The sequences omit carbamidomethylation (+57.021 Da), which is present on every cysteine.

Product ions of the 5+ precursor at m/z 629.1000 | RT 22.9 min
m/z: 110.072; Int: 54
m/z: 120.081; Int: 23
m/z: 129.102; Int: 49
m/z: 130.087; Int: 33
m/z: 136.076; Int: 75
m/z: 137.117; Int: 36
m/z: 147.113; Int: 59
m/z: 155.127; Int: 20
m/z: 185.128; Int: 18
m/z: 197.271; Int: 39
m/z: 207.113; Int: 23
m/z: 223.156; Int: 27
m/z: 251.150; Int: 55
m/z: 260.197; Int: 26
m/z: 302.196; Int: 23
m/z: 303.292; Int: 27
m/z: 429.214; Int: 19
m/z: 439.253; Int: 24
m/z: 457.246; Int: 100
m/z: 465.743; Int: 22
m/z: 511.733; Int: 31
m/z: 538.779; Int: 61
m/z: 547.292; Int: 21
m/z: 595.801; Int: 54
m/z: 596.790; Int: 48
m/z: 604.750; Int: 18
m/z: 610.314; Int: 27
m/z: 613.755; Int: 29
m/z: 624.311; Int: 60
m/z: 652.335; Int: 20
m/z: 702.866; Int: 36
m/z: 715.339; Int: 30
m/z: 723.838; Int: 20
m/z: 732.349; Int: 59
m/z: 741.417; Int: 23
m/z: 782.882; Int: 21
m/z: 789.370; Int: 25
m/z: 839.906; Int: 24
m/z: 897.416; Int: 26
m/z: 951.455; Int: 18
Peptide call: RREQLTEYNGTDNCTAHEHNQEVVLK
Confidence: 0.90
Lower-ranked matches: n/a
Modifications: only the fixed ones
Theoretical neutral mass: 3140.4694 Da
Protein: G kinase-anchoring protein 1 (GKAP1, Q5VSY0)
Position in protein: 226-251
Species: Homo sapiens
Observed mass: 3140.464 Da
Stretches of unproven order: R1-E7, T15-V24
Peak annotations:
147.113 → y(1)
260.197 → y(2)
702.866 → y(12)^2
782.882 → y(13)^2
839.906 → y(14)^2
897.416 → y(15)^2
457.246 → b(7)^2
538.779 → b(8)^2
595.801 → b(9)^2
624.311 → b(10)^2
732.349 → b(12)^2
789.370 → b(13)^2
129.102 → y(1)-H2O
130.087 → y(1)-NH3
723.838 → b(12)-NH3^2
110.072 → imm(H)
136.076 → imm(Y)

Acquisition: The origin of the sample is Homo sapiens. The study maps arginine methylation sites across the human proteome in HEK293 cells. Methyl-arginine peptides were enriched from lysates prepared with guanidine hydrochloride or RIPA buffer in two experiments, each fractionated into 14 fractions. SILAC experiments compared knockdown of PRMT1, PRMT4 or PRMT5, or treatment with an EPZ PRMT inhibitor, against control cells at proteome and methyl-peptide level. Proteins were cut into peptides with trypsin. The fragments were produced by HCD.